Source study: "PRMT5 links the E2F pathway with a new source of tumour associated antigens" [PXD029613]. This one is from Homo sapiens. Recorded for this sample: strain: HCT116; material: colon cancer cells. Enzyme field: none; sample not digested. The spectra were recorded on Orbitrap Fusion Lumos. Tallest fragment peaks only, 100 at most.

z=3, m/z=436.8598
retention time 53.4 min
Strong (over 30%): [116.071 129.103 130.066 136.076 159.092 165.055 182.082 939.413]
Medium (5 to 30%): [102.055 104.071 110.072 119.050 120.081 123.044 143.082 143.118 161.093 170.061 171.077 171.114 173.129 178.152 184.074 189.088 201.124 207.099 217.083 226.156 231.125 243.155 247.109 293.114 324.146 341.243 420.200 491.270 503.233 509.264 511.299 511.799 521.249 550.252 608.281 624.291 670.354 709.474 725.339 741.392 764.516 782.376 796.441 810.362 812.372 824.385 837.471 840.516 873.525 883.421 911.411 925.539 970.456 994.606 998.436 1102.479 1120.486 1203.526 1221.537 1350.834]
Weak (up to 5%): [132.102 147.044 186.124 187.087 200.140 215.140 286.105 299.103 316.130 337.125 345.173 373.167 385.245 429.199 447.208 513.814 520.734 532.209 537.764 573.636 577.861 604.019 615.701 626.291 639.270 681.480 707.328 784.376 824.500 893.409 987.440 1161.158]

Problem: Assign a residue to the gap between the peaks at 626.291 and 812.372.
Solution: Taking the difference yields 186.081, in agreement with tryptophan (W), residue mass 186.079.

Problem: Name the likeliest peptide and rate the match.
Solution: STDGKHWWEY (99%)

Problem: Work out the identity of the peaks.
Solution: immonium E (102.06), immonium H (110.07), immonium Y (136.08), immonium W (159.09), a2 (161.09), b2-H2O (171.08), y1 (182.08), b2 (189.09), b3-H2O (286.11), y2-H2O (293.11), y7²⁺ (503.23), internal-GKHW (509.26), b6-H2O (608.28), b6 (626.29), internal-HWWE (639.27), a7 (784.38), b7 (812.37), y8-H2O (1102.48), y8 (1120.49), y9-H2O (1203.53), y9 (1221.54)

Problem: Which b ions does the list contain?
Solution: b2, b6 and b7.